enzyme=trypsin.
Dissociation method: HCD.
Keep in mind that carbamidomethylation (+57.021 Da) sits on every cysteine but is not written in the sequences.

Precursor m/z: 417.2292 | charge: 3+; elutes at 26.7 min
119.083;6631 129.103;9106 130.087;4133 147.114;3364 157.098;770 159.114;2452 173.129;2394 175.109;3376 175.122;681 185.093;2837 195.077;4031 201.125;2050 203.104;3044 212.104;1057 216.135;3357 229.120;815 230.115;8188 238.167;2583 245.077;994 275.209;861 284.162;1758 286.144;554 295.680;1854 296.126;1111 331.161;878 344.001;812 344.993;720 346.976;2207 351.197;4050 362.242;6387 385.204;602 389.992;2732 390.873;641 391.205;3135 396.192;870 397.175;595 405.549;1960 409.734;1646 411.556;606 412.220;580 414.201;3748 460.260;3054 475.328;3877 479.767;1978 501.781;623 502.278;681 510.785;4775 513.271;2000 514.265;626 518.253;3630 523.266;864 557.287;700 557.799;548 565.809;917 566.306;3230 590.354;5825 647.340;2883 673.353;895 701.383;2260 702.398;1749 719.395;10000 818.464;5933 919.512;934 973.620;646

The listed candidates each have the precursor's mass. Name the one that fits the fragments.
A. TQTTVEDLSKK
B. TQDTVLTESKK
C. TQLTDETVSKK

TQTTVEDLSKK, candidate A. b and y ions matched to peaks: 15 for A, 5 for B and 5 for C.

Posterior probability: 99%
Assignments: 719.40 (y_6), 129.10 (y_1-18), 230.12 (b_2), 362.24 (y_3), 818.46 (y_7), 590.35 (y_5), 510.79 (y_9(2+)), 130.09 (y_1-17), 351.20 (y_6-18(2+)), 475.33 (y_4), 414.20 (b_4-18), 175.11 (internal-TT-28), 147.11 (y_1), 216.14 (internal-SK), 566.31 (y_10-17(2+)), 460.26 (y_8(2+)), 203.10 (internal-TT), 185.09 (internal-TT-18), 238.17 (y_4(2+)), 173.13 (internal-TV-28), 701.38 (y_6-18), 201.13 (internal-TV), 513.27 (b_5-18), 295.68 (y_5(2+)), 409.73 (y_7(2+)), 212.10 (b_2-18), 245.08 (internal-ED), 919.51 (y_8), 565.81 (y_10-18(2+)), 331.16 (b_3), 275.21 (y_2), 229.12 (internal-VE), 502.28 (y_9-17(2+)), 501.78 (y_9-18(2+)), 411.56 (precursor-17(3+))